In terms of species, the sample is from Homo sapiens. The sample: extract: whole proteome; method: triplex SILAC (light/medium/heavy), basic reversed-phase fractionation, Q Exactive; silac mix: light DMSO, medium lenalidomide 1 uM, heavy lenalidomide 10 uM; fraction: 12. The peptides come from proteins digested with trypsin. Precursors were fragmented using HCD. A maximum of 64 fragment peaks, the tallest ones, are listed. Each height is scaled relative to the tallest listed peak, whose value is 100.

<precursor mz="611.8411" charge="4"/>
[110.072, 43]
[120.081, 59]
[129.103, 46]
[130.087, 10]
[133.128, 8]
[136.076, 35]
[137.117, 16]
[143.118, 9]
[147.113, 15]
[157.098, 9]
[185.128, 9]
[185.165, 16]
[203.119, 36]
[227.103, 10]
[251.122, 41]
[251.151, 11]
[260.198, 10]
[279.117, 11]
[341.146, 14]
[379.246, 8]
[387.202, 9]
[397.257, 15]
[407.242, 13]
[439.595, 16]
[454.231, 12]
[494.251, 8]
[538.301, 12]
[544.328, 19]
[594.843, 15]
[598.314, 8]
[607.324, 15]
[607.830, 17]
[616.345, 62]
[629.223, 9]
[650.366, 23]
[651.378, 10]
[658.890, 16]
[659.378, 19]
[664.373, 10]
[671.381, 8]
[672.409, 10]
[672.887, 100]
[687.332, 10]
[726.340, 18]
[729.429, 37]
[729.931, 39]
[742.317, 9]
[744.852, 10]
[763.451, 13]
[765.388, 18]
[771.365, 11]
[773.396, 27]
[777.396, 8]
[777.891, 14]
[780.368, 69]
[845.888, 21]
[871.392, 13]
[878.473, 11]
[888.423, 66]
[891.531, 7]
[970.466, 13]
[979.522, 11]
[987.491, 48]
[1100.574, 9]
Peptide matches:
1. GVIHKDLKPENILVDNDFHIK - 0.99
Modifications: none
Elemental formula: C111H178N30O32
Error: +5.3 ppm
Intensity explained: 61%
Backbone bonds with an ion: 14 of 20
Protein: Receptor-interacting serine/threonine-protein kinase 1 (RIPK1, Q13546)
Taxon: Homo sapiens
Measured neutral mass: 2443.335 Da
Stretches of unproven order: G1-V2, I3-H4, K5-D6, P9-N11, N16-D17
Interpreted peaks:
- imm H, 110.07
- imm F, 120.08
- a2, 129.10
- y1-NH3, 130.09
- y1, 147.11
- b2, 157.10
- int(PE), 227.10
- int(IH), 251.15
- y2, 260.20
- int(PEN), 341.15
- y3-H2O, 379.25
- y6++, 387.20
- y3, 397.26
- b4, 407.24
- int(PENI), 454.23
- y8++, 494.25
- y4, 544.33
- b11-NH3++, 607.83
- b11++, 616.35
- b6, 650.37
- b12-NH3++, 664.37
- b12++, 672.89
- b13++, 729.43
- b13++ isotope, 729.93
- b7, 763.45
- y6, 773.40
- y13++, 777.40
- y13++ isotope, 777.89
- y7-NH3, 871.39
- y7, 888.42
- y8-NH3, 970.47
- y8, 987.49
- y9, 1100.57